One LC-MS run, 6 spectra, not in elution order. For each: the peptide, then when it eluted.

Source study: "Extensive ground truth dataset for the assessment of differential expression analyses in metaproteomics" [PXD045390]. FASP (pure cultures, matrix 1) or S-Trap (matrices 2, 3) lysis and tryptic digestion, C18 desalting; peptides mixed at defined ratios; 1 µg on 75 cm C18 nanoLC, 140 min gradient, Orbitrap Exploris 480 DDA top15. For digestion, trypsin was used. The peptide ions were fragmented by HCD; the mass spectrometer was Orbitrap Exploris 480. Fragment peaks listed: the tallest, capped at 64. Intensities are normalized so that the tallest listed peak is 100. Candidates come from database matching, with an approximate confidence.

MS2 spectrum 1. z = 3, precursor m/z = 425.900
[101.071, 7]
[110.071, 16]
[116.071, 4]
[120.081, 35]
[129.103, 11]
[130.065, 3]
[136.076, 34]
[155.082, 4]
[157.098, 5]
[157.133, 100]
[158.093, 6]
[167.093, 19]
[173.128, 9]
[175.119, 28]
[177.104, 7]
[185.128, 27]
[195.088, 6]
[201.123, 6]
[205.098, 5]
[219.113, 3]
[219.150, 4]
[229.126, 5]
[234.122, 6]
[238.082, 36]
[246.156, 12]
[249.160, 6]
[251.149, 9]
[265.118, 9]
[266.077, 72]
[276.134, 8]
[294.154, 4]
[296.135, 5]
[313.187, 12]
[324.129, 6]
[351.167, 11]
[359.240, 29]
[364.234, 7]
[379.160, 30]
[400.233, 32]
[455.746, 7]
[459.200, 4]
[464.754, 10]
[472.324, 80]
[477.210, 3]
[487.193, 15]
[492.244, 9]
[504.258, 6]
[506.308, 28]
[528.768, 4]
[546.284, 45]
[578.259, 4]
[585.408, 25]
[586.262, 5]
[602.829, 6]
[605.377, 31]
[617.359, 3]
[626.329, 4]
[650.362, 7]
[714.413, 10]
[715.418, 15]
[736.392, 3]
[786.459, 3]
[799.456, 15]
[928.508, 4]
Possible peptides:
#1 ALYEH[+57.0215]VFLAR | 0.90
Identified fragments:
imm. H	110.071
imm. F	120.081
imm. Y	136.076
a2	157.133
y1-NH3	158.093
y1	175.119
b2	185.128
y2-NH3	229.126
y2	246.156
internal-H[+57.0215]V	294.154
internal-EH[+57.0215]-CO	296.135
internal-EH[+57.0215]	324.129
y3	359.240
y6 2+	400.233
y7-H2O 2+	455.746
y7 2+	464.754
internal-YEH[+57.0215]	487.193
y4	506.308
y8 2+	546.284
internal-YEH[+57.0215]V	586.262
y9 2+	602.829
y5	605.377
y6	799.456
y7	928.508
RT: 72.8 min

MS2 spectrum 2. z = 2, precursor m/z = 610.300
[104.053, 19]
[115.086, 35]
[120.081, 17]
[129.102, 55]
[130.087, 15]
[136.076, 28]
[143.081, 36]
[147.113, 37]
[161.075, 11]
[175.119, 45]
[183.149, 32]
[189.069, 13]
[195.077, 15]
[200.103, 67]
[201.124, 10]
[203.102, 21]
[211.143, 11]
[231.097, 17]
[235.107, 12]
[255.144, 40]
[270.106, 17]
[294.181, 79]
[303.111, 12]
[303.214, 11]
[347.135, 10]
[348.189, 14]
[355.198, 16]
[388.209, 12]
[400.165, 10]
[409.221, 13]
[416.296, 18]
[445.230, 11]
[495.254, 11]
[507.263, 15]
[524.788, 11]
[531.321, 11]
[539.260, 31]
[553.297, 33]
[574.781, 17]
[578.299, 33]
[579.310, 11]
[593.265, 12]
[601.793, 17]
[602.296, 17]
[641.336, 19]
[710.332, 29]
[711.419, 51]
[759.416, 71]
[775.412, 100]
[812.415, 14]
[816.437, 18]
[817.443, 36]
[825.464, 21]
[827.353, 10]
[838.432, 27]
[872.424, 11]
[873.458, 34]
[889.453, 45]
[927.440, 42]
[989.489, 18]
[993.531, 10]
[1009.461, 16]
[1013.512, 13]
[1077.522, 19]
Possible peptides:
#1 AAGMNPM[+15.9949]DLKR | 0.99
Identified fragments:
imm. M	104.053
a2	115.086
b2	143.081
y1	175.119
b3	200.103
internal-GMN	303.111
y2	303.214
y6 2+	388.209
internal-GMNP	400.165
y3	416.296
y7 2+	445.230
y9-CH4SO 2+	507.263
y4	531.321
y9 2+	539.260
y10 2+	574.781
p-CH4SO 2+	578.299
p-NH3 2+	601.793
p-NH3 2+ 13C	602.296
y6	775.412
y7-NH3	872.424
y7	889.453
y9-CH4SO	1013.512
y9	1077.522
RT: 52.6 min

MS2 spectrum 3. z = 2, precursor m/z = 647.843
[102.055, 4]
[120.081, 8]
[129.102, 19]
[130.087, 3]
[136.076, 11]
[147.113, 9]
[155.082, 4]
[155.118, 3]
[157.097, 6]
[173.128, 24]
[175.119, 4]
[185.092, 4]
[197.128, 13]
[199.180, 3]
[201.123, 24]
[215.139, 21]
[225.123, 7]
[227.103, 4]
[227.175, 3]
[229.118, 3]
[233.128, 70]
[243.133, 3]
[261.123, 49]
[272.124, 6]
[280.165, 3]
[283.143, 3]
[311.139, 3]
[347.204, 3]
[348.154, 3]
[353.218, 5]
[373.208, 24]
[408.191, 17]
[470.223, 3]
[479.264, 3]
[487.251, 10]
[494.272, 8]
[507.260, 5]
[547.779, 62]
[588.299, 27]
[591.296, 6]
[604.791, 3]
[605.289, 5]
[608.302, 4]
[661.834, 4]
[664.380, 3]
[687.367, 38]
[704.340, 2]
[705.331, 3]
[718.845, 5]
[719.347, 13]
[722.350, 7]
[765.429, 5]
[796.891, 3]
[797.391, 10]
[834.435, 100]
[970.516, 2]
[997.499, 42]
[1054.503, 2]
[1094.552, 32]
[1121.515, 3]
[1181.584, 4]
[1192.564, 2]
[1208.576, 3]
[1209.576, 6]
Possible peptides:
#1 LSPYFVTNPEK | 0.90
Identified fragments:
imm. E	102.055
imm. F	120.081
y1-H2O	129.102
y1-NH3	130.087
imm. Y	136.076
y1	147.113
internal-SP-CO	157.097
a2	173.128
internal-SP	185.092
b2	201.123
internal-PE	227.103
internal-PY-CO	233.128
internal-PY	261.123
b3-H2O	280.165
internal-YF-CO	283.143
internal-YF	311.139
internal-SPY	348.154
y3	373.208
internal-PYF	408.191
y4-NH3	470.223
y4	487.251
internal-PYFV	507.260
y9 2+	547.779
y5	588.299
y10 2+	591.296
b5	608.302
y6	687.367
internal-PYFVTN	722.350
y7	834.435
y8	997.499
y9	1094.552
y10	1181.584
RT: 92.3 min

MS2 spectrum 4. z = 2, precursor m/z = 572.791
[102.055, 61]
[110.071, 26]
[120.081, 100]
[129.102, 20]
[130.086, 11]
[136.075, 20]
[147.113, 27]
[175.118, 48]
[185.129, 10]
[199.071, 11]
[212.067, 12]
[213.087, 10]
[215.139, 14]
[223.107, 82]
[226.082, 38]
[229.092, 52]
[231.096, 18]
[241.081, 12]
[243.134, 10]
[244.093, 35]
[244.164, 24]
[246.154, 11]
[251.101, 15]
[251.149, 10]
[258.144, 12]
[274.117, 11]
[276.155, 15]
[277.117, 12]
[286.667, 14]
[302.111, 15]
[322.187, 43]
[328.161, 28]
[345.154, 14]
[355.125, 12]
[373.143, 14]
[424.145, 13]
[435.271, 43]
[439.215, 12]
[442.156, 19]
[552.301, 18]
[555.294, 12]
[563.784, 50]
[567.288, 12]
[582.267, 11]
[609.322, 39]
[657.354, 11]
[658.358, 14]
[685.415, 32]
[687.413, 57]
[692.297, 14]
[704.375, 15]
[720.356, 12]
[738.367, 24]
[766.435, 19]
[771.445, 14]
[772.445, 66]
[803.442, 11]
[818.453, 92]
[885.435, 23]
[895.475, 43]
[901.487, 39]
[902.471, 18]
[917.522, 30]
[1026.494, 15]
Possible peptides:
#1 ENESIHIFR | 0.99
Identified fragments:
a1	102.055
imm. H	110.071
imm. F	120.081
y1	175.118
b2-H2O	226.082
b2	244.093
internal-IH	251.149
y4 2+	286.667
y2	322.187
b3-H2O	355.125
y3	435.271
b4-H2O	442.156
p-H2O 2+	563.784
y5	685.415
b6-H2O	692.297
y6	772.445
y7	901.487
RT: 70.0 min

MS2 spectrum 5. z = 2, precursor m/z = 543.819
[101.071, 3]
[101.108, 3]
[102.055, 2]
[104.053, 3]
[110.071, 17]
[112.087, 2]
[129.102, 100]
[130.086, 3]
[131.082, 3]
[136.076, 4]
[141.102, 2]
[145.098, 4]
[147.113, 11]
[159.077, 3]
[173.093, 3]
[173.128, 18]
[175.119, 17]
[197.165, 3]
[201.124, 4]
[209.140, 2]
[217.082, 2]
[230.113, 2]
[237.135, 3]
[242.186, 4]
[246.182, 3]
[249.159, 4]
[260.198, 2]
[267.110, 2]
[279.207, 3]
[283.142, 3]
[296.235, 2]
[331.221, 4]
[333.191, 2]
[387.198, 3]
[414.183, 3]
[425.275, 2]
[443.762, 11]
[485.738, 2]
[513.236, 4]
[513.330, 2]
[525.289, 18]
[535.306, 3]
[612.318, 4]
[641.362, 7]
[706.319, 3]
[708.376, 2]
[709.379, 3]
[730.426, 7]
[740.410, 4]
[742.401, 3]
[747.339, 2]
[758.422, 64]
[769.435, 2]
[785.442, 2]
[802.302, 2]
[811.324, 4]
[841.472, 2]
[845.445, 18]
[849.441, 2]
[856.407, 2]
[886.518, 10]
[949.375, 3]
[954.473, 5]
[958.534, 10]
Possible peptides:
#1 KIN[+0.9840]GQVLTGR | 0.90
Identified fragments:
imm. Q	101.071
a1	101.108
imm. R-NH3	112.087
y1	175.119
b2	242.186
y3	333.191
p-NH3 2+	535.306
b6	641.362
y7	730.426
y8	845.445
y9	958.534
RT: 44.0 min

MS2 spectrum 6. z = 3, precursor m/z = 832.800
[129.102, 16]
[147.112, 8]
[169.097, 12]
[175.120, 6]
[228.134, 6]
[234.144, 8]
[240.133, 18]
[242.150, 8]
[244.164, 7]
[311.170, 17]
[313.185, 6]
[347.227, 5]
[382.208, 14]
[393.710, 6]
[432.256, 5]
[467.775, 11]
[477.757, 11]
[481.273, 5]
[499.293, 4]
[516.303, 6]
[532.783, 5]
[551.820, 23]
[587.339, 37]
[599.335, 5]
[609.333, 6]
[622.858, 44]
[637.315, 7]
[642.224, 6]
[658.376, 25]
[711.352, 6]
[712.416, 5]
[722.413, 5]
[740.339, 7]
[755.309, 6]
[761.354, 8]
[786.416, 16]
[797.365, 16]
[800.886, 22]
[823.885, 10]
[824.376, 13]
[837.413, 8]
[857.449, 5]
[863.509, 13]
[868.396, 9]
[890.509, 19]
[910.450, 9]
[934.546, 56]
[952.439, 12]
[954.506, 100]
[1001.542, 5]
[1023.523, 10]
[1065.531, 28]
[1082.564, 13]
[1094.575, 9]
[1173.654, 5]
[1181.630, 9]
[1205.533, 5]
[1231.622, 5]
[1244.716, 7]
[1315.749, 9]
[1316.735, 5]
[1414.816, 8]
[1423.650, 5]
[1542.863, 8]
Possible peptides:
#1 PAIRPSAAVAPAAAAVQPAPVM[+15.9949]QAPK | 0.99
Identified fragments:
y1-H2O	129.102
y1	147.112
b2	169.097
internal-VQ	228.134
internal-APA	240.133
internal-AAV	242.150
y2	244.164
internal-APAA	311.170
internal-AAVA	313.185
internal-PAAAA	382.208
y7 2+	393.710
b9 2+	432.256
b10 2+	467.775
y9 2+	477.757
internal-PAAAAV	481.273
b11 2+	516.303
b12 2+	551.820
b13 2+	587.339
b14 2+	622.858
b15 2+	658.376
y7-CH4SO	722.413
y7	786.416
y8	857.449
b9	863.509
y9-CH4SO	890.509
b10	934.546
y9	954.506
y10-NH3	1065.531
y10	1082.564
y11	1181.630
b14	1244.716
b15	1315.749
b16	1414.816
b17	1542.863
RT: 75.4 min